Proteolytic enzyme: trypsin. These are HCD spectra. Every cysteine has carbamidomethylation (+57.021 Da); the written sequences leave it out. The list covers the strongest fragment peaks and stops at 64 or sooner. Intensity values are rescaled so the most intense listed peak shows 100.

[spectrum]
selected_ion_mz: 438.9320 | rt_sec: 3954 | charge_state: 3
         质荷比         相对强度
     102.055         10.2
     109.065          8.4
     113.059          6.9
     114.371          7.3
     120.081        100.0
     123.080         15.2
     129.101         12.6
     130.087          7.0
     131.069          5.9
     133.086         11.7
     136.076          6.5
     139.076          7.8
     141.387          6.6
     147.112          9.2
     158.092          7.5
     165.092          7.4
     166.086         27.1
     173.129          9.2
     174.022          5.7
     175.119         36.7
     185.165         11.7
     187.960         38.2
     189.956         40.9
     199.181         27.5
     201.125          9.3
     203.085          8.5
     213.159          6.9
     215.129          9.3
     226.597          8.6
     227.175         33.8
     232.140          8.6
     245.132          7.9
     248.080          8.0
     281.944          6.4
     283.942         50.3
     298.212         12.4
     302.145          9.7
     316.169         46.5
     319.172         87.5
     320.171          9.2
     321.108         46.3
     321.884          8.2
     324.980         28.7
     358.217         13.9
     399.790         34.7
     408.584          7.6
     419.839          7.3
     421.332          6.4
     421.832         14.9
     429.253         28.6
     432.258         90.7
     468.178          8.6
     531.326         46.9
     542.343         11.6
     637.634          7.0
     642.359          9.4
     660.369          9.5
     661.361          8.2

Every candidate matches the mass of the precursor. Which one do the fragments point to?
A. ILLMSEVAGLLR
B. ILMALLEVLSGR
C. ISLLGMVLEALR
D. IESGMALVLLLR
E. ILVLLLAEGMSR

ILMALLEVLSGR, choice B. Matched b and y ion counts: 2 for A, 10 for B, 2 for C, 1 for D and 2 for E.

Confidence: very high
Marked peaks:
- y_1, 175.119
- y_2, 232.140
- y_3, 319.172
- y_4, 432.258
- y_5, 531.326
- y_6, 660.369
- b_2, 227.175
- b_3, 358.217
- b_4, 429.253
- b_5, 542.343
- y_1-NH3, 158.092
- y_3-NH3, 302.145
- y_6-H2O, 642.359
- a_2, 199.181
- int(ALL), 298.212
- int(LMA), 316.169
- immonium E, 102.055